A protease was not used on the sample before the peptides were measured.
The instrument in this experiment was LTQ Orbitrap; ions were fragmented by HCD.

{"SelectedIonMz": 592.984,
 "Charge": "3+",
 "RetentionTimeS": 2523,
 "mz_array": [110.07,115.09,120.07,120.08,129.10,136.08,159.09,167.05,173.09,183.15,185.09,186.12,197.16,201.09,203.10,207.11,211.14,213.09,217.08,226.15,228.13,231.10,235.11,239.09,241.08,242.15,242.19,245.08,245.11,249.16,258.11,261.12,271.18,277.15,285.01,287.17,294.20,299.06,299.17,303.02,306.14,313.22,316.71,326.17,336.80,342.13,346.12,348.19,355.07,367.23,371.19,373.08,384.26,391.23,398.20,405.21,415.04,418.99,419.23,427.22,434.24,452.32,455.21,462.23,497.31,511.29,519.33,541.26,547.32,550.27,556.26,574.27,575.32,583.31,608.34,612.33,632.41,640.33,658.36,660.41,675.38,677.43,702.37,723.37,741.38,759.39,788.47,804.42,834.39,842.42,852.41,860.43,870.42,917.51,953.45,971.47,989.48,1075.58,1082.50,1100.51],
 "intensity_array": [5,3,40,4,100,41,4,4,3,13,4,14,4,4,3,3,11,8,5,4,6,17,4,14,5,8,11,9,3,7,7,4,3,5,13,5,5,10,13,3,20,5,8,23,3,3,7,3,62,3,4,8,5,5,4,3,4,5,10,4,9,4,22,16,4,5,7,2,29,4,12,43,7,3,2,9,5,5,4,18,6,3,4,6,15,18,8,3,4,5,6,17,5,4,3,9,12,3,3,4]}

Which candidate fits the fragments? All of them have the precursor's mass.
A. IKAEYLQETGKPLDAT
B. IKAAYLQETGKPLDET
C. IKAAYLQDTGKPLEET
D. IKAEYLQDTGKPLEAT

B, peptide IKAAYLQETGKPLDET. Series b and y, matched ions: 3 for A, 14 for B, 8 for C and 3 for D.

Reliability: 99%
What each peak is:
120.07,y1
136.08,imm Y
231.10,y2-18
242.19,b2
271.18,int. KAA
287.17,int. TGK
306.14,int. AAY
313.22,b3
326.17,int. PLD
346.12,y3-18
348.19,int. AYL
367.23,b4-17
371.19,y7-18^2+
384.26,b4
405.21,int. YLQ
419.23,int. AAYL
434.24,int. KAAY
455.21,int. PLDE
519.33,a5
547.32,b5
550.27,y10-18^2+
556.26,y5-18
574.27,y5
632.41,a6
660.41,b6
702.37,y6
741.38,y7-18
759.39,y7
788.47,b7
842.42,y8-18
860.43,y8
917.51,b8
971.47,y9-18
989.48,y9
1075.58,b10
1100.51,y10-17